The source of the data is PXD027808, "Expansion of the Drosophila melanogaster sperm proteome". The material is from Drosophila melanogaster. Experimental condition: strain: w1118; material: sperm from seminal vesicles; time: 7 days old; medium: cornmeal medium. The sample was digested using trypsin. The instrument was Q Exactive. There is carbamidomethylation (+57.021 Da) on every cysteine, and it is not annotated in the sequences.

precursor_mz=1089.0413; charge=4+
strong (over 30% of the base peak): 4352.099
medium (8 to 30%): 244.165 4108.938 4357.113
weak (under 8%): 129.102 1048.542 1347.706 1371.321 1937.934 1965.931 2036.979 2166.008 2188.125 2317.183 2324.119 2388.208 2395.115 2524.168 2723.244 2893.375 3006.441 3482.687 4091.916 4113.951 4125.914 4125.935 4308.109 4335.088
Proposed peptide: ILAELDTDRIEVENCGHAESAAEGAALGIWLYQELRDPK (45%) or ILAELDTDRIEVENCGHAESAAEGAALGIWIYQELRDPK (45%)
Precursor neutral mass: 4352.136 Da
Matched peaks, assuming the first: 244.165 -> y2+, 1048.542 -> y8+, 1347.706 -> y10+, 2188.125 -> y20+, 2317.183 -> y21+, 2388.208 -> y22+, 3482.687 -> y31+, 1965.931 -> b17+, 2036.979 -> b18+, 2166.008 -> b19+, 2395.115 -> b22+, 2524.168 -> b23+, 2723.244 -> b26+, 2893.375 -> b28+, 3006.441 -> b29+, 129.102 -> y1-H2O+, 4108.938 -> y37-H2O+, 4091.916 -> b37-H2O+, 1937.934 -> a17+